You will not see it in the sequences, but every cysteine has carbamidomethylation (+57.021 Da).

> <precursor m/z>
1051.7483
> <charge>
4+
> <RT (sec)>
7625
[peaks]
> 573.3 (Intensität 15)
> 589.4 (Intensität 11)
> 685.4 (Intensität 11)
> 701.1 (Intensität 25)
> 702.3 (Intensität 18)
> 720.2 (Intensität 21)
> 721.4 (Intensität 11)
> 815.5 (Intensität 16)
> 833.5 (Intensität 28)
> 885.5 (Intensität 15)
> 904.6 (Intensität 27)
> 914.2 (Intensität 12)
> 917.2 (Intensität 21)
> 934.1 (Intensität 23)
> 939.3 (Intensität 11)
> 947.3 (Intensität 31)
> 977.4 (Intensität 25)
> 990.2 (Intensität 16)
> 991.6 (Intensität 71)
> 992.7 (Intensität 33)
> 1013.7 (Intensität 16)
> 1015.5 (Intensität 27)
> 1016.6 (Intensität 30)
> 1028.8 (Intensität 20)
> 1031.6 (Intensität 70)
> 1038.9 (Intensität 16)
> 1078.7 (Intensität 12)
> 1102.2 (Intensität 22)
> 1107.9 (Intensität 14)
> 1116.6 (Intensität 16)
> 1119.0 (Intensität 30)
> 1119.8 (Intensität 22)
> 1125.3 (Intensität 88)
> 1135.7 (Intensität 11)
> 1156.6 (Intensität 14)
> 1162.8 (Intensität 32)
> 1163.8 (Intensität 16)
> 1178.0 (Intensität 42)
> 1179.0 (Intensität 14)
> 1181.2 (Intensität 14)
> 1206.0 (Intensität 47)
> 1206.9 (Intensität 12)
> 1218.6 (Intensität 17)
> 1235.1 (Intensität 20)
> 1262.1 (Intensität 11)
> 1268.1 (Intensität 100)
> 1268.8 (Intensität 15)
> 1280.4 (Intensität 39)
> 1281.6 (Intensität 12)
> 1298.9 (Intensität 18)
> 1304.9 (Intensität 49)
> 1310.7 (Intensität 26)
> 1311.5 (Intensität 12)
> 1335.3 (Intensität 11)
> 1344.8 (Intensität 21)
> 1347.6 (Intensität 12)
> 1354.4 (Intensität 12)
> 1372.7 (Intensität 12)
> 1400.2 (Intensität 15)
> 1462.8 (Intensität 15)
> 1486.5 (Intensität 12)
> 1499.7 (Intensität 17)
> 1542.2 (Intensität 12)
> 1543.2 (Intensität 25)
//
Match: QM(+15.99)QGEEIAEEDLQKAQEQAQAIEKDENISALMNAEQK - 90%
Modifications: oxidation on M2; Molecular formula: C172H283N49O69S2; Mass error: +1.4 ppm; Backbone bonds with an ion: 12 of 36; Protein match: UPF0342 protein NWMN_1737 (NWMN_1737, A6QI27); Protein positions: 56-92; Measured neutral mass: 4202.964 Da; Residues the ladder does not order: Q1-I7, A8-K14, A15-A19, Q20-A21, I22-K24, N27-I28, N33-K37
Ions assigned: y34³⁺ or b34³⁺ at 1268.1; y30³⁺ at 1125.3; y9 at 991.6; y32³⁺ or b32³⁺ at 1206.0; y23²⁺ at 1280.4; y9 isotope at 992.7; y18²⁺ at 1016.6; y7 at 833.5; y8 at 904.6; b9-NH3 or y27³⁺ at 1015.5; y35³⁺ or b35³⁺ at 1310.7; y6 at 720.2; y16²⁺ at 917.2; b23-H2O²⁺ at 1298.9; y11 at 1218.6; b13-H2O at 1499.7; y7-H2O or b7-NH3 at 815.5; y13 at 1462.8; b8-H2O at 885.5; b5-NH3 at 573.3; y12 at 1347.6; y6 isotope at 721.4; y5 at 589.4

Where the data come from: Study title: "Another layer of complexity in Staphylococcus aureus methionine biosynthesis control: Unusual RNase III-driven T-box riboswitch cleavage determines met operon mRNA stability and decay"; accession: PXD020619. The material is from Staphylococcus aureus subsp. aureus str. Newman. The proteins had been digested by trypsin. Peptide fragmentation: CID. Fragment tolerance: 0.5 m/z.